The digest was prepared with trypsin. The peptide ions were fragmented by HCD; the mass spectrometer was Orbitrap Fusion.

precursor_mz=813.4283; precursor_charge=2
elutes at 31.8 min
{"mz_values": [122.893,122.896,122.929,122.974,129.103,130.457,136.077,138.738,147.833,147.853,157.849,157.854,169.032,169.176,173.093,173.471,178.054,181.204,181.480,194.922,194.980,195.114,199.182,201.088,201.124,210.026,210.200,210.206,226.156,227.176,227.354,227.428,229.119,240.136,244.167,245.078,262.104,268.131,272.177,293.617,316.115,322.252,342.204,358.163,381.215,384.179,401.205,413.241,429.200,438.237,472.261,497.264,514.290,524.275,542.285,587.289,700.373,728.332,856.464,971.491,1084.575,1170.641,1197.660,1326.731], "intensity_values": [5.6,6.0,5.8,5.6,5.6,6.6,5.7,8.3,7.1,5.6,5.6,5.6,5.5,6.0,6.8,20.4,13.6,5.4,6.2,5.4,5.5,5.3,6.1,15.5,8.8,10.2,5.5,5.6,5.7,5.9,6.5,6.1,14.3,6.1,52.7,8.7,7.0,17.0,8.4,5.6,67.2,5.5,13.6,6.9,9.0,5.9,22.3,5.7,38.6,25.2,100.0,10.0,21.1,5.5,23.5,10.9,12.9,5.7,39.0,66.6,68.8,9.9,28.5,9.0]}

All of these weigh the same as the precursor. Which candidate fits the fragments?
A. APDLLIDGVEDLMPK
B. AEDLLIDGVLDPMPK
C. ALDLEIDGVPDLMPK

Choice B, AEDLLIDGVLDPMPK.

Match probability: 99%
Fragment ions:
129.10,y1-H2O
173.09,a2
199.18,int(LL-CO)
201.09,b2
201.12,int(DL-CO)
226.16,y2-H2O
227.18,int(LL)
229.12,int(DL)
244.17,y2
245.08,int(ED)
316.12,b3
342.20,int(DLL)
358.16,int(EDL)
401.21,a4
429.20,b4
472.26,y4
514.29,a5
524.28,b5-H2O
542.29,b5
587.29,y5
700.37,y6
856.46,y8
971.49,y9
1084.58,y10
1197.66,y11